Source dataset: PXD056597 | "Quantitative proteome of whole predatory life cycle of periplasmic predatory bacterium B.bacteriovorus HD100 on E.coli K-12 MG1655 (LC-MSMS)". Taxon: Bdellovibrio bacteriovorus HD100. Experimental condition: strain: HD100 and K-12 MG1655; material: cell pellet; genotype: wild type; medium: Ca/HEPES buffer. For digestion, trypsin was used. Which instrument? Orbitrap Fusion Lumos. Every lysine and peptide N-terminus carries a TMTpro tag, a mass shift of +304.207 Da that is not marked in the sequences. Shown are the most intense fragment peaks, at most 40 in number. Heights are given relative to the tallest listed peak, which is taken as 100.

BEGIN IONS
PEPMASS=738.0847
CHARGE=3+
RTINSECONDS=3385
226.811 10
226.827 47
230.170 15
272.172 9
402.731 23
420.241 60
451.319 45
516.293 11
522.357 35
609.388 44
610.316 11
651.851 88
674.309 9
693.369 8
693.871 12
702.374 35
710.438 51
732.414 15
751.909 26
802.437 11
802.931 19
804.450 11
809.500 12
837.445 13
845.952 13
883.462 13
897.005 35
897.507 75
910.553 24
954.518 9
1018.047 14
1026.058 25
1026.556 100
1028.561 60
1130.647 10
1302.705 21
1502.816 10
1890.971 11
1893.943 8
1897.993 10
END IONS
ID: DIRDVQVGDTVTSAK
How sure: 0.99
Runners-up: none in contention
Mods: only the fixed ones
Elemental formula: C82[13C]14H164N22[15N]4O32
Theoretical neutral mass: 2211.2356 Da
Precursor mass error: -1.5 ppm
Explained intensity: 58%
Bond coverage: 10 of 14
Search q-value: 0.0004
Organism: Bdellovibrio bacteriovorus
Neutral mass: 2211.232 Da
Marked peaks: 402.73 = b4++ | 420.24 = b1+ | 451.32 = y1+ | 516.29 = b6++ | 522.36 = y2+ | 609.39 = y3+ | 651.85 = b9++ | 693.37 = b10-H2O++ | 693.87 = b10-H2O++ isotope | 702.37 = b10++ | 710.44 = y4+ | 732.41 = precursor-NH3+++ | 751.91 = b11++ | 802.44 = b12++ | 804.45 = b4+ | 809.50 = y5+ | 837.45 = b13-NH3++ | 845.95 = b13++ | 897.01 = y14++ | 910.55 = y6+ | 1130.65 = b7+ | 1302.71 = b9+ | 1502.82 = b11+